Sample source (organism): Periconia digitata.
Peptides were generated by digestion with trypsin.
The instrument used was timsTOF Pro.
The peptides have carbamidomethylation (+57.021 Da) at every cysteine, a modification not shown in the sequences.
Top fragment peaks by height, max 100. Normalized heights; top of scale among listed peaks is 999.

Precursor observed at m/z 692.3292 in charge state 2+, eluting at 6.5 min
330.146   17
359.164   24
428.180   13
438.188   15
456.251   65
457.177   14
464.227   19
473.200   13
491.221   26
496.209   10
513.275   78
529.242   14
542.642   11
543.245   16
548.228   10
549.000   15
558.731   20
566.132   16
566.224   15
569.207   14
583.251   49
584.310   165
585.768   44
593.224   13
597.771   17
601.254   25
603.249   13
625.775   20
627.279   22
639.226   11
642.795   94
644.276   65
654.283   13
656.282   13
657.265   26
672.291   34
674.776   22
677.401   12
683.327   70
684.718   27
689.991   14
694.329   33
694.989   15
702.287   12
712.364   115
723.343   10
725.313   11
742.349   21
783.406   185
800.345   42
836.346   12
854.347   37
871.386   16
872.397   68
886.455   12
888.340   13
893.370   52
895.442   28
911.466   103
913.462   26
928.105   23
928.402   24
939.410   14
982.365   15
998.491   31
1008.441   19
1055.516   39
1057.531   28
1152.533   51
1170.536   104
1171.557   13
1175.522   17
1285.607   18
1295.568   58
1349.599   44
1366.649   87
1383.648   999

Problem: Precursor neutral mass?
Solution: With 1.00728 as the proton mass, (m/z − 1.00728) × 2 = 1382.644 Da.

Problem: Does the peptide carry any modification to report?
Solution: Negative.

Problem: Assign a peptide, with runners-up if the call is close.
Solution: VNDGSQAQAGPPSR, 99%

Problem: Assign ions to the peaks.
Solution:
* 456.251 = y4
* 473.200 = b5
* 513.275 = y5
* 583.251 = b6-H2O
* 584.310 = y6
* 585.768 = y12++
* 601.254 = b6
* 642.795 = y13++
* 654.283 = b7-H2O
* 672.291 = b7
* 683.327 = precursor-H2O++
* 712.364 = y7
* 783.406 = y8
* 800.345 = b8
* 854.347 = b9-NH3
* 871.386 = b9
* 911.466 = y9
* 928.402 = b10
* 998.491 = y10
* 1008.441 = b11-NH3
* 1055.516 = y11
* 1152.533 = y12-H2O
* 1170.536 = y12
* 1383.648 = precursor

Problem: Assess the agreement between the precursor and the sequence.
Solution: The theoretical value, m/z 692.3342, yields a relative error of -7.2 ppm.

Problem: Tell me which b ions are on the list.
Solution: b5, b6, b7, b8, b9 and b10.